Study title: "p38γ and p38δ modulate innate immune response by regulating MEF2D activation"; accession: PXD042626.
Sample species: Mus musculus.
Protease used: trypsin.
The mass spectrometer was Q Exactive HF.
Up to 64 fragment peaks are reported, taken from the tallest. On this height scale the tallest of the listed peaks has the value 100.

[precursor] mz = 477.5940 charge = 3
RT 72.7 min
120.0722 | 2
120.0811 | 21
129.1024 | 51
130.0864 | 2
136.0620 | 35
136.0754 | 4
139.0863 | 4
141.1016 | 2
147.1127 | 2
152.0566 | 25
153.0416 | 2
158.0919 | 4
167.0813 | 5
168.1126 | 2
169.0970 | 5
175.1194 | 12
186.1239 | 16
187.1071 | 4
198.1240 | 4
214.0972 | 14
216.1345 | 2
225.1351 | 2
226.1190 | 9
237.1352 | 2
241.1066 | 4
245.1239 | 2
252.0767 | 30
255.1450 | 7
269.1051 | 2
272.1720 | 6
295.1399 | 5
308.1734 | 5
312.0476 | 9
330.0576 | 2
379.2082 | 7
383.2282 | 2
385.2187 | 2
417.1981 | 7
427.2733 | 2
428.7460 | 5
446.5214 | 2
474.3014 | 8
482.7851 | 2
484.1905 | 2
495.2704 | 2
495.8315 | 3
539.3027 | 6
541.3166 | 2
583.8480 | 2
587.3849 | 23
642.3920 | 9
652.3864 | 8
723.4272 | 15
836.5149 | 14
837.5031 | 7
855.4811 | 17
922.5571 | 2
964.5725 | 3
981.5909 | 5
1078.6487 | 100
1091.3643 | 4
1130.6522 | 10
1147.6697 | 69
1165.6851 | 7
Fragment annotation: y1-NH3 (158.0919); b2-H2O (168.1126); b2-NH3 (169.0970); y1 (175.1194); b2 (186.1239); internal PQ-CO (198.1240); internal PQ (226.1190); b3-H3PO4 (255.1450); y2 (272.1720); y7^2+ (427.2733); y8-NH3^2+ (482.7851); y4-NH3 (539.3027); y5-NH3 (652.3864); y6-NH3 (723.4272); y7-NH3 (836.5149); y8-NH3 (964.5725); y8 (981.5909); y9 (1078.6487); y10-H3PO4 (1147.6697)
Match: GKS(+79.97)PQLALRQPR
Conf.: very strong
Modifications: phosphorylation on S3
Precursor mass error: +3.3 ppm
Explained intensity: 45%
Cleavages seen: 6 of 11
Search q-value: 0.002
Protein match: UBX domain-containing protein 6 (Ubxn6, Q99PL6)
Protein positions: 34-45
Order not fixed by the main ion series: G1-K2, L6-Q10